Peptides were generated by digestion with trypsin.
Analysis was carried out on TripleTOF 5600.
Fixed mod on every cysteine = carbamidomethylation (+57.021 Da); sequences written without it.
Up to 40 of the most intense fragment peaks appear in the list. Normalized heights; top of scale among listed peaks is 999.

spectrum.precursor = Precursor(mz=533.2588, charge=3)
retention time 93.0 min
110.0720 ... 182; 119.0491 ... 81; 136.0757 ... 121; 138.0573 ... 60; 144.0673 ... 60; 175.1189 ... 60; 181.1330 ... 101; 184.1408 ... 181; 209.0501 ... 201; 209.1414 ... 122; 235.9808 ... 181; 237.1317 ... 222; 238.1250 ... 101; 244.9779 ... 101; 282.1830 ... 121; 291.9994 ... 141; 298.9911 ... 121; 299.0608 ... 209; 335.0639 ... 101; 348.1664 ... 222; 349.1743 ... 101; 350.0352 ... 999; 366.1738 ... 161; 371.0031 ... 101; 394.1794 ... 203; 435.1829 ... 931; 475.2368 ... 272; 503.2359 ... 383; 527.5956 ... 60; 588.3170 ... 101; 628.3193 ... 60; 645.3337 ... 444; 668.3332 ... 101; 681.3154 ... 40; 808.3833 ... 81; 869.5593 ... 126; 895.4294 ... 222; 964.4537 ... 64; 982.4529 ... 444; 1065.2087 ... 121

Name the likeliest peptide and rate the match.
1) HVEHISSYGLGNER (90%)

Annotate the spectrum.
{"175.12": "y1", "588.32": "y5", "645.33": "y6", "808.38": "y7", "895.43": "y8", "982.45": "y9", "681.32": "y12^2+", "237.13": "b2", "366.17": "b3", "503.24": "b4", "964.45": "y9-H2O", "348.17": "b3-H2O", "209.14": "a2", "475.24": "a4", "527.60": "p-NH3^3+", "110.07": "Imm-H", "136.08": "Imm-Y"}

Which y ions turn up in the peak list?
y1, y5, y6, y7, y8, y9 and y12.

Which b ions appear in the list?
b2, b3 and b4.